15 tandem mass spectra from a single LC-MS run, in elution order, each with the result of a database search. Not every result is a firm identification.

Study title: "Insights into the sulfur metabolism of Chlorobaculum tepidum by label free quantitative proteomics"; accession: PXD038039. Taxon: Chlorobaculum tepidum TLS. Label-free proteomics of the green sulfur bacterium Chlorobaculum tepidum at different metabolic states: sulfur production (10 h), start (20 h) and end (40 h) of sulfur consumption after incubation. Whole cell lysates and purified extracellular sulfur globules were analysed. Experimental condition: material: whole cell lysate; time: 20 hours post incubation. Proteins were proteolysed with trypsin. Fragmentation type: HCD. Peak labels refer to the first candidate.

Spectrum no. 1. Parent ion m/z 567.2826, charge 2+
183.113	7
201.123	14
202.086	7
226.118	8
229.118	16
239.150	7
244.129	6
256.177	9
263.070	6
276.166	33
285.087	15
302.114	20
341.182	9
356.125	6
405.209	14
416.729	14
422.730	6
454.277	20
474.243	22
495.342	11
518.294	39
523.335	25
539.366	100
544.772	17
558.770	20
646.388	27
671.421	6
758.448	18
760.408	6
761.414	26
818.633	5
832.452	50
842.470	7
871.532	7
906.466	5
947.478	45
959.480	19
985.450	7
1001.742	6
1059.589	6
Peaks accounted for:
| m/z | ion |
|---|---|
| 276.166 | y2 +TR |
| 405.209 | y3 +E |
| 518.294 | y4 +L |
| 646.388 | y5 +K |
| 761.414 | y6 +D |
| 832.452 | y7 +A |
| 416.729 | y7^2 |
| 947.478 | y8 +D |
| 474.243 | y8^2 |
| 302.114 | b2 +WD |
| 558.770 | precursor-NH3^2 |
| 244.129 | internal DK |
Leading candidate: WDADKLETR - very high, 99%
Monoisotopic mass: 1132.5513 Da
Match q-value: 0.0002
Source protein: Aspartyl/glutamyl-tRNA(Asn/Gln) amidotransferase subunit B (gatB, Q8KAE8)
Order not fixed by the main ion series: T8-R9

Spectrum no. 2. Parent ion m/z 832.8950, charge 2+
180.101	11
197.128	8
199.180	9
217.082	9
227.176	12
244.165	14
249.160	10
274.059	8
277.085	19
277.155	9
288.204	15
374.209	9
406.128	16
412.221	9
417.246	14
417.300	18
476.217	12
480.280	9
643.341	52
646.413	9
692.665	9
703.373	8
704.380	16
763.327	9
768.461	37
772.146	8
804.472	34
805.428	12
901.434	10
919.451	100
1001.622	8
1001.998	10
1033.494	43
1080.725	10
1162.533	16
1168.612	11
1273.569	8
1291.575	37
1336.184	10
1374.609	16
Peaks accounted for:
| m/z | ion |
|---|---|
| 417.246 | y3 +LER |
| 643.341 | y5 +PE |
| 919.451 | y7 +P[+15.9949]Y |
| 1033.494 | y8 +N |
| 1162.533 | y9 +E |
| 1291.575 | y10 +E |
| 227.176 | b2 +IL |
| 374.209 | b3 +M[+15.9949] |
| 901.434 | y7-H2O |
| 1273.569 | y10-H2O |
| 1374.609 | y11-CH4SO |
| 199.180 | a2 |
| 277.085 | internal M[+15.9949]E |
| 406.128 | internal M[+15.9949]EE |
Leading candidate: ILM[+15.9949]EENP[+15.9949]YPELER - moderate, 70%

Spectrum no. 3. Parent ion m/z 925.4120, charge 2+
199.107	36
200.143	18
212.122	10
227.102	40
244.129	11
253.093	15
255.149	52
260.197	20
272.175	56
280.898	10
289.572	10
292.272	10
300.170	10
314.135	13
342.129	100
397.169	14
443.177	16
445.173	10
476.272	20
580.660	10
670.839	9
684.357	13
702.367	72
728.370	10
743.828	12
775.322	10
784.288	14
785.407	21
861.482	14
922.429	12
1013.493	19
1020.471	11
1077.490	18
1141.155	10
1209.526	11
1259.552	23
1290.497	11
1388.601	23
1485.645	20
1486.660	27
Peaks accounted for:
| m/z | ion |
|---|---|
| 260.197 | y2 +IK |
| 476.272 | y4 +SE |
| 702.367 | y6 +PE |
| 1020.471 | y9 +GNM[+15.9949] |
| 1077.490 | y10 +G |
| 775.322 | y14^2 |
| 300.170 | b2 +WL |
| 684.357 | y6-H2O |
| 785.407 | y7-CH4SO |
| 1013.493 | y10-CH4SO |
| 1259.552 | y12-CH4SO |
| 1388.601 | y13-CH4SO |
| 1485.645 | y14-CH4SO |
| 272.175 | a2 |
| 314.135 | internal PES |
| 342.129 | internal PED |
| 443.177 | internal PESE |
| 1486.660 | y14-CH4SO+i |
Leading candidate: WLPEDMGGNM[+15.9949]PESEIK picked at isotope +1 - high, 90%
Monoisotopic mass: 1847.8070 Da
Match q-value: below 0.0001
Source protein: Glutamate--tRNA ligase (gltX, Q9F724)
Order not fixed by the main ion series: W1-L2, P3-M6, G8-M10, P11-E12, S13-E14, I15-K16

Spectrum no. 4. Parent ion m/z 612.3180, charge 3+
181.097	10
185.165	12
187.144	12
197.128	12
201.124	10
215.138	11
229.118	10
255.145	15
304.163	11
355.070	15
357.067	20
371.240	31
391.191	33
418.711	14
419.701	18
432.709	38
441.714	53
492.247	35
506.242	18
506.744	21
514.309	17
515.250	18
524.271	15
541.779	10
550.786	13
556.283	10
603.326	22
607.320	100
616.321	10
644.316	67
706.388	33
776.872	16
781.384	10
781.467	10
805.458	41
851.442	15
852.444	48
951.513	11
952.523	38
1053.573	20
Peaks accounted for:
| m/z | ion |
|---|---|
| 607.320 | y5 |
| 304.163 | y5^2 |
| 706.388 | y6 +V |
| 805.458 | y7 +V |
| 952.523 | y8 +F |
| 1053.573 | y9 +T |
| 644.316 | b5 |
| 391.191 | b6^2 +H |
| 441.714 | b7^2 +T |
| 515.250 | b8^2 +F |
| 432.709 | b7-H2O^2 |
| 506.242 | b8-H2O^2 |
| 616.321 | a5 |
| 197.128 | internal VP |
| 506.744 | b8-H2O^2+i |
Leading candidate: RFNPEHTFVVPTAYR picked at isotope +1 - high, 90%
Monoisotopic mass: 1832.9322 Da
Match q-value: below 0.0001
Source protein: Glycosyl transferase (CT0219, Q8KFV2)
Order not fixed by the main ion series: R1-E5, P11-R15

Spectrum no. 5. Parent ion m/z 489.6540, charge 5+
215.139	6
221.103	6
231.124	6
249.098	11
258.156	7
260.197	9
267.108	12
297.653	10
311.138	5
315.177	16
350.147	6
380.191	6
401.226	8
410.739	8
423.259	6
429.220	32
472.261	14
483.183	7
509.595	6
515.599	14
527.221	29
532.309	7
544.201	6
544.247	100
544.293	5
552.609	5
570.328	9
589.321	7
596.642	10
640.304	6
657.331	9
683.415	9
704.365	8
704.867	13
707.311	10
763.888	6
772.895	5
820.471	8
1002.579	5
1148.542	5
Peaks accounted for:
| m/z | ion |
|---|---|
| 260.197 | y2 +IK |
| 423.259 | y3 +Y |
| 570.328 | y4 +F |
| 683.415 | y5 +I |
| 820.471 | y6 +H |
| 410.739 | y6^2 |
| 589.321 | y10^2 |
| 704.365 | y12^2 +TE |
| 772.895 | y13^2 +H |
| 515.599 | y13^3 |
| 258.156 | b2 +RT |
| 315.177 | b3 +G |
| 429.220 | b4 +N |
| 544.247 | b5 +D |
| 657.331 | b6 +L |
| 763.888 | y13-H2O^2 |
| 527.221 | b5-NH3 |
| 640.304 | b6-NH3 |
| 401.226 | a4 |
| 249.098 | internal EH-H2O |
| 267.108 | internal EH |
| 311.138 | internal FY |
| 380.191 | internal IEH |
| 483.183 | internal HTED |
| 704.867 | y12^2+i |
Leading candidate: RTGNDLIEHTEDGGKHIFYIK picked at isotope +1 - very high, 99%
Monoisotopic mass: 2442.2292 Da
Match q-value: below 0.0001
Source protein: UPF0033 domain-containing protein (CT0847, Q8KE43)
Order not fixed by the main ion series: R1-T2, I7-E8, T10-E11, D12-K15, I20-K21

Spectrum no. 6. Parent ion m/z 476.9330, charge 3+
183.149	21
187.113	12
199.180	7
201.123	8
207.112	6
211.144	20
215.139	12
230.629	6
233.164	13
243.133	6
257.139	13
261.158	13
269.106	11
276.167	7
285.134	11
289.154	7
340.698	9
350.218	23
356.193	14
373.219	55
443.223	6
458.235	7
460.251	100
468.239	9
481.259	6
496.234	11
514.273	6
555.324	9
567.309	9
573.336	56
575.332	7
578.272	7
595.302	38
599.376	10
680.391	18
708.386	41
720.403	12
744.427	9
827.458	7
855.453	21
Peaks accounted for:
| m/z | ion |
|---|---|
| 276.167 | y2 +TR |
| 373.219 | y3 +P |
| 187.113 | y3^2 |
| 460.251 | y4 +S |
| 230.629 | y4^2 |
| 573.336 | y5 +L |
| 720.403 | y6 +F |
| 350.218 | b3 +LVH |
| 481.259 | b4 +M |
| 595.302 | b6 +GG |
| 708.386 | b7 +I |
| 855.453 | b8 +F |
| 356.193 | y3-NH3 |
| 443.223 | y4-NH3 |
| 555.324 | y5-H2O |
| 567.309 | a6 |
| 680.391 | a7 |
| 827.458 | a8 |
| 201.123 | internal LS |
| 233.164 | internal IF-CO |
| 261.158 | internal IF |
| 269.106 | internal HM |
Leading candidate: LVHMGGIFLSPTR picked at isotope +1 - very high, 99%
Monoisotopic mass: 1426.7755 Da
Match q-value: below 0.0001
Source protein: DsrM protein (dsrM, Q8KAB9)
Order not fixed by the main ion series: L1-H3, T12-R13

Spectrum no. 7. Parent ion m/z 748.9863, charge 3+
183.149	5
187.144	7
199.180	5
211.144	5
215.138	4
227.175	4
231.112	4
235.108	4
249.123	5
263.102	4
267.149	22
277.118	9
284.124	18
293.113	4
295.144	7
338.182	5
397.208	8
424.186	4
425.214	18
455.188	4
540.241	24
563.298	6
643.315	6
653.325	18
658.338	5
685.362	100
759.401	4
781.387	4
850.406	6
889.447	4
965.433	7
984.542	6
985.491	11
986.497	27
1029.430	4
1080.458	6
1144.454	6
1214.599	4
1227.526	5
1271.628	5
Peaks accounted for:
| m/z | ion |
|---|---|
| 338.182 | y2 +YR |
| 425.214 | y3 +S |
| 540.241 | y4 +D |
| 653.325 | y5 +I |
| 1029.430 | y8 +DNM[+15.9949] |
| 1144.454 | y9 +D |
| 295.144 | b2 +FF |
| 424.186 | b3 +E |
| 850.406 | y7-CH4SO |
| 965.433 | y8-CH4SO |
| 1080.458 | y9-CH4SO |
| 1227.526 | y10-CH4SO |
| 267.149 | a2 |
Leading candidate: FFEETGLEFDDNM[+15.9949]IDSYR picked at isotope +1 - high, 90%
Monoisotopic mass: 2242.9365 Da
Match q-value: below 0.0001
Source protein: Sulfite reductase, dissimilatory-type, beta subunit (dsrB-1, Q8KE39)
Order not fixed by the main ion series: E4-F9, D11-M13, Y17-R18

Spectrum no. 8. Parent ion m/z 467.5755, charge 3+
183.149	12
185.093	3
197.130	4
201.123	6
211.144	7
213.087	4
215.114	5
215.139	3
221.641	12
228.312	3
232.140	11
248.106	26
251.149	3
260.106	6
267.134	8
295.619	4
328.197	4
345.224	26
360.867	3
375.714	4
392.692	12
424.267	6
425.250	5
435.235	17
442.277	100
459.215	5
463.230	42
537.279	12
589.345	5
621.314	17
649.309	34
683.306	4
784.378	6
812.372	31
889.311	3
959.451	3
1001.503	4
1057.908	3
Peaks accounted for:
| m/z | ion |
|---|---|
| 232.140 | y2 +GR |
| 345.224 | y3 +L |
| 442.277 | y4 +P |
| 221.641 | y4^2 |
| 589.345 | y5 +F |
| 213.087 | b2 +[-18.0106]-ET |
| 463.230 | b4 +LH |
| 649.309 | b5 +W |
| 812.372 | b6 +Y |
| 215.114 | y2-NH3 |
| 328.197 | y3-NH3 |
| 424.267 | y4-H2O |
| 425.250 | y4-NH3 |
| 185.093 | a2 |
| 435.235 | a4 |
| 621.314 | a5 |
| 784.378 | a6 |
| 183.149 | internal PL-CO |
| 197.130 | internal TL-H2O |
| 211.144 | internal PL |
| 215.139 | internal TL |
| 251.149 | internal LH |
Leading candidate: [-18.0106]-ETLHWYFPLGR - moderate, 70%

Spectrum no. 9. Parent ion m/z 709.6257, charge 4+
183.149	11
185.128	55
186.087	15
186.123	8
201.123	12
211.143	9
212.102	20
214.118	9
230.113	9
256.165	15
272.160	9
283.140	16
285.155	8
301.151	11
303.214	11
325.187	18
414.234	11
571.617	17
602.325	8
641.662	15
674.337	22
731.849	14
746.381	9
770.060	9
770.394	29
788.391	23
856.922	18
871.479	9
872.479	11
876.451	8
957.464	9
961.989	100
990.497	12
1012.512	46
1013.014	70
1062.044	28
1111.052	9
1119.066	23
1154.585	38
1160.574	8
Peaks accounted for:
| m/z | ion |
|---|---|
| 602.325 | y6 |
| 957.464 | y9 +PEE |
| 674.337 | y12^2 +FSR |
| 731.849 | y13^2 +D |
| 788.391 | y14^2 +L |
| 856.922 | y15^2 +H |
| 571.617 | y15^3 |
| 961.989 | y17^2 +PL |
| 641.662 | y17^3 |
| 1012.512 | y18^2 +T |
| 1062.044 | y19^2 +V |
| 1119.066 | y20^2 +N |
| 746.381 | y20^3 |
| 1154.585 | y21^2 +A |
| 770.060 | y21^3 |
| 185.128 | b2 +IA |
| 256.165 | b3 +A |
| 414.234 | b5 +SA |
| 325.187 | b4-H2O |
| 183.149 | internal PL-CO |
| 186.087 | internal AN |
| 186.123 | internal NV-CO |
| 201.123 | internal VT |
| 211.143 | internal PL |
| 212.102 | internal AAS-H2O |
| 214.118 | internal NV |
| 230.113 | internal AAS |
| 272.160 | internal SAI |
| 285.155 | internal ANV |
| 301.151 | internal AASA |
| 770.394 | y21^3+i |
| 1013.014 | y18^2+i |
Leading candidate: IAASAIANVTPLHLDFSRPEEAAGLDR picked at isotope +1 - very high, 99%
Monoisotopic mass: 2833.4723 Da
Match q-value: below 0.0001
Source protein: Methyltransferase, putative (CT0890, Q8KE04)
Order not fixed by the main ion series: I1-A2, S4-A5, P11-L12, F16-R18, P19-E21, A22-R27

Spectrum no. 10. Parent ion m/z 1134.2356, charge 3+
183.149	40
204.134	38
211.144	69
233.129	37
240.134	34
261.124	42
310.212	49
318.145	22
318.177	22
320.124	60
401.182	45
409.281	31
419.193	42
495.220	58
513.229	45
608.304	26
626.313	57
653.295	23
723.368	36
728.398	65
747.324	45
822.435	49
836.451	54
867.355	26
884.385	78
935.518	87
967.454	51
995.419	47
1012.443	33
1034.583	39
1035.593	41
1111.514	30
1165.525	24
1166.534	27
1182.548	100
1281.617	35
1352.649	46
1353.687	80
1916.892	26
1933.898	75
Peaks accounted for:
| m/z | ion |
|---|---|
| 204.134 | y2 +GK |
| 318.177 | y3 +N |
| 747.324 | y7 |
| 884.385 | y8 +H |
| 1012.443 | y9 +Q |
| 1111.514 | y10 +V |
| 1182.548 | y11 +A |
| 1281.617 | y12 +V |
| 1352.649 | y13 +A |
| 1933.898 | y18 |
| 967.454 | y18^2 |
| 211.144 | b2 +IP |
| 626.313 | b7 |
| 723.368 | b8 +P |
| 836.451 | b9 +L |
| 935.518 | b10 +V |
| 1034.583 | b11 +V |
| 867.355 | y8-NH3 |
| 995.419 | y9-NH3 |
| 1165.525 | y11-NH3 |
| 608.304 | b7-H2O |
| 183.149 | a2 |
| 233.129 | internal PY-CO |
| 240.134 | internal PAA |
| 261.124 | internal PY |
| 310.212 | internal PLV |
| 318.145 | internal PYG |
| 320.124 | internal FGD |
| 409.281 | internal PLVV |
| 419.193 | internal VFGD |
| 513.229 | internal PAAGSE |
| 653.295 | internal PYGTYA |
| 1035.593 | b11+i |
| 1166.534 | y11-NH3+i |
Leading candidate: IPAAGSEPLVVFGDIPYGTYAVAVQHDENANGK picked at isotope +1 - very high, 98%
Monoisotopic mass: 3398.6783 Da
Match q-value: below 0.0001
Source protein: DUF2141 domain-containing protein (CT1335, Q8KCS8)
Order not fixed by the main ion series: I1-P2, A3-E7, F12-I15, P16-Y20, D27-A30, G32-K33

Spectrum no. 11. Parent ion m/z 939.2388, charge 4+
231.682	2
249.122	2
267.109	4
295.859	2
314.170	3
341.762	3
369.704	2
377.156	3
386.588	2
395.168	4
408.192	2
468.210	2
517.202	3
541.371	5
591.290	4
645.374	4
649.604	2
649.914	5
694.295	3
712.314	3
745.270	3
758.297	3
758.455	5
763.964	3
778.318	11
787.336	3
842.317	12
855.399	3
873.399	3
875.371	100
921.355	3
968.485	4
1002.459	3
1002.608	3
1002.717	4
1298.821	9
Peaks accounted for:
| m/z | ion |
|---|---|
| 541.371 | y5 |
| 1298.821 | y12 |
| 649.914 | y12^2 |
| 763.964 | y14^2 +DL |
| 267.109 | b2 +EH |
| 395.168 | b3 +Q |
| 377.156 | b3-H2O |
| 591.290 | b5-H2O |
| 855.399 | b7-H2O |
| 968.485 | b8-H2O |
| 517.202 | internal NTWD |
| 645.374 | internal PSPLHL |
Leading candidate: EHQLTYTLEGGNSFTFNTWDLPSPLHLLPAIIK picked at isotope +1 - low, 55%

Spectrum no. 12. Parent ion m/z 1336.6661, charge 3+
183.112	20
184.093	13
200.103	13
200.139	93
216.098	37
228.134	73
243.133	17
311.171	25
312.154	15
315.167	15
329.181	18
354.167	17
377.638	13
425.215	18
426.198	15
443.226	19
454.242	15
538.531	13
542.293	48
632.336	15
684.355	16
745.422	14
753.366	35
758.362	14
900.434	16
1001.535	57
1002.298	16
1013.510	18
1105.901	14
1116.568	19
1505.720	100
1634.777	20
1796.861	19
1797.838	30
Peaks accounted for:
| m/z | ion |
|---|---|
| 632.336 | y5 |
| 745.422 | y6 +L |
| 1001.535 | y8 +QQ |
| 1116.568 | y9 +D |
| 1505.720 | y12 +PEY |
| 753.366 | y12^2 |
| 1796.861 | y14 +YQ |
| 228.134 | b2 +NI |
| 329.181 | b3 +T |
| 443.226 | b4 +N |
| 542.293 | b5 +V |
| 758.362 | b7 +SE |
| 311.171 | b3-H2O |
| 312.154 | b3-NH3 |
| 425.215 | b4-H2O |
| 426.198 | b4-NH3 |
| 200.139 | a2 |
| 200.103 | internal AQ |
| 216.098 | internal TN |
| 243.133 | internal EI |
| 315.167 | internal TNV |
Leading candidate: NITNVSEIAQELEIILTAEEYQPEYDQQLEEARK picked at isotope +1 - high, 85%
Monoisotopic mass: 4005.9695 Da
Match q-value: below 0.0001
Source protein: Trigger factor (tig, Q8KB57)
Order not fixed by the main ion series: N1-I2, S6-E7, I8-E20, Y21-Q22, P23-Y25, E30-K34

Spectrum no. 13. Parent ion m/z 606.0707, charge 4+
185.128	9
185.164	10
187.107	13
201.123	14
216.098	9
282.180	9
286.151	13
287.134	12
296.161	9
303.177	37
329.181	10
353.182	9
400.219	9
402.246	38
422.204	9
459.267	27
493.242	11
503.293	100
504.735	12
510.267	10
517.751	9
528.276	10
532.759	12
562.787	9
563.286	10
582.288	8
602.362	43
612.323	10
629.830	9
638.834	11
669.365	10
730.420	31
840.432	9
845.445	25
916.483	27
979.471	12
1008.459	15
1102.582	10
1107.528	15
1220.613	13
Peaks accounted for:
| m/z | ion |
|---|---|
| 303.177 | y2 +QR |
| 402.246 | y3 +V |
| 503.293 | y4 +T |
| 602.362 | y5 +V |
| 730.420 | y7 +GA |
| 845.445 | y8 +D |
| 916.483 | y9 +A |
| 1102.582 | y11 +SV |
| 329.181 | b4 |
| 528.276 | b6 +QA |
| 1008.459 | b10 |
| 1107.528 | b11 +V |
| 1220.613 | b12 +I |
| 286.151 | y2-NH3 |
| 510.267 | b6-H2O |
| 185.128 | internal AL |
| 187.107 | internal VS |
| 201.123 | internal LS |
| 216.098 | internal SQ |
| 287.134 | internal SQA |
| 400.219 | internal ALSQ |
Leading candidate: GALSQALVDEVIVSVADGAVTVQR with an aluminium ion in place of three protons (+23.958 Da) (unlocalised) - high, 90%
Source protein: Large ribosomal subunit protein uL6 (rplF, Q8KAI6)

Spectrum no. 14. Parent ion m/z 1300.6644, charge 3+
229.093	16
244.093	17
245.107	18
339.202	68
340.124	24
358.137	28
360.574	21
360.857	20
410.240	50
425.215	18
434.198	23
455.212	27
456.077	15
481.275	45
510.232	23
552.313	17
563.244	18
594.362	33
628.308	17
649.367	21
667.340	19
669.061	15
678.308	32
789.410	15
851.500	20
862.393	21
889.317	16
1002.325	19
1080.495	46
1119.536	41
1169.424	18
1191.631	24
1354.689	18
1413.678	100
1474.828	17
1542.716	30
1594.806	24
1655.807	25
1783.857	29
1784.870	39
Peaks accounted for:
| m/z | ion |
|---|---|
| 434.198 | y4 |
| 563.244 | y5 +E |
| 862.393 | y8 +GLE |
| 1080.495 | y10 +FA |
| 1413.678 | y13 +PHV |
| 1542.716 | y14 +E |
| 1655.807 | y15 +I |
| 1783.857 | y17 +GA |
| 1119.536 | y21^2 |
| 244.093 | b2 +EN |
| 358.137 | b3 +N |
| 340.124 | b3-H2O |
| 510.232 | b5-H2O |
| 339.202 | internal PLQ |
| 410.240 | internal APLQ |
| 455.212 | internal PELD |
| 481.275 | internal PLQAA |
| 594.362 | internal PLQAAL |
| 1784.870 | y17+i |
Leading candidate: ENNLGLAPLQAALSVAVPELDGAIEPHVFAGLEEGSDR picked at isotope +1 - moderate, 65%; or ENNLGLAPLQ[+0.9840]AALSVAVPELDGAIEPHVFAGLEEGSDR - very low, 25%
Source protein: magnesium chelatase (bchH-1, Q8KB39)

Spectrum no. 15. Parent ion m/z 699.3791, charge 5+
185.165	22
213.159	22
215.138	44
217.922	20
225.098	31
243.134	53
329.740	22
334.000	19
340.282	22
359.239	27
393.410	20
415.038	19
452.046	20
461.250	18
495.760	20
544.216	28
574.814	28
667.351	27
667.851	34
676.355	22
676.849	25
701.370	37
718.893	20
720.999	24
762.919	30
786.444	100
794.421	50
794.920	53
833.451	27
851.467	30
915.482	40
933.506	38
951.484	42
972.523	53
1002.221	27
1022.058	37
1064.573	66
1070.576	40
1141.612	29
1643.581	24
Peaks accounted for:
| m/z | ion |
|---|---|
| 359.239 | y3 +IAR |
| 786.444 | y7 |
| 933.506 | y8 +F |
| 1070.576 | y9 +H |
| 1141.612 | y10 +A |
| 701.370 | y12^2 +LM[+15.9949] |
| 794.421 | y14^2 +SV |
| 915.482 | y16^2 +EI |
| 215.138 | b2 +IT |
| 951.484 | b9 |
| 1064.573 | b10 +L |
| 676.355 | b12^2 +WT |
| 667.351 | b12-H2O^2 |
| 667.851 | b12-NH3^2 |
| 185.165 | internal VL-CO |
| 213.159 | internal VL |
| 243.134 | internal EL |
| 794.920 | y14^2+i |
Leading candidate: ITELQHASALWTVVLEISVLM[+15.9949]AHFPSKDIAR picked at isotope +1 - high, 90%
Monoisotopic mass: 3490.8646 Da
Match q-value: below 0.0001
Source protein: Vitamin B12-dependent ribonucleotide reductase (CT0578, Q8KEV4)
Order not fixed by the main ion series: I1-T2, E3-A9, W11-T12, V13-L15, E16-I17, S18-V19, L20-M21, P25-D28, I29-R31